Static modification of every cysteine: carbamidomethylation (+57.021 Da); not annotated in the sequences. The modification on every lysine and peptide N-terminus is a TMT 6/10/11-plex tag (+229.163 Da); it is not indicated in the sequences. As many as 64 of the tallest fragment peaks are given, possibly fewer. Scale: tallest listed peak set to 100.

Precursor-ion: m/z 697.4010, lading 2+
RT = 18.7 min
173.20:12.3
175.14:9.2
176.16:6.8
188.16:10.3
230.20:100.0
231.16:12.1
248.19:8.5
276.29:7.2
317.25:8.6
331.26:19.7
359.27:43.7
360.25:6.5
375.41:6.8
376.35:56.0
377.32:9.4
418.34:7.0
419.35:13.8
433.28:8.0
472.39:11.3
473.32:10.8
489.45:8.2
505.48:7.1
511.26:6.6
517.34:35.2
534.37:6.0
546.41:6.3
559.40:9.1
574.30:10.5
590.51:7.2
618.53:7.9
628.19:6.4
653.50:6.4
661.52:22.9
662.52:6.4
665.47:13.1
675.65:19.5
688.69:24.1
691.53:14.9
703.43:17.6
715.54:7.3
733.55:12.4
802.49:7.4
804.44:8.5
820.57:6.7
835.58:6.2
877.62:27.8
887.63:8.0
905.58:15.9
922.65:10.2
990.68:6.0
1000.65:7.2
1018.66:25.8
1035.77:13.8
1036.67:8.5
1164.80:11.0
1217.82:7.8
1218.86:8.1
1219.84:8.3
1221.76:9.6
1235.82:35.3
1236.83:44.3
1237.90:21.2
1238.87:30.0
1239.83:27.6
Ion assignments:
- 331.26: a1 or y4(2+)
- 359.27: b1
- 360.25: b1 isotope
- 376.35: y1
- 377.32: y1 isotope
- 418.34: y6(2+)
- 472.39: b2
- 546.41: y3-H2O
- 559.40: b3
- 618.53: a4
- 661.52: y4
- 662.52: y4 isotope
- 688.69: prec-H2O(2+)
- 715.54: b5-H2O
- 733.55: b5
- 802.49: a6
- 835.58: y6
- 905.58: y7-NH3
- 922.65: y7
- 990.68: a8
- 1000.65: b8-H2O
- 1018.66: b8
- 1035.77: y8
- 1036.67: y8 isotope
Sequences that fit: {"EISSSPTSK": 0.95}
Monoisotopic mass: 1392.7866 Da; Backbone bonds with an ion: 5 of 8; Order not fixed by the main ion series: P6-S8

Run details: The sample is from Homo sapiens. The sample was digested using trypsin. Spectra were acquired by HCD fragmentation; the instrument was Orbitrap Fusion. Expect fragment mass errors of up to 0.5 m/z.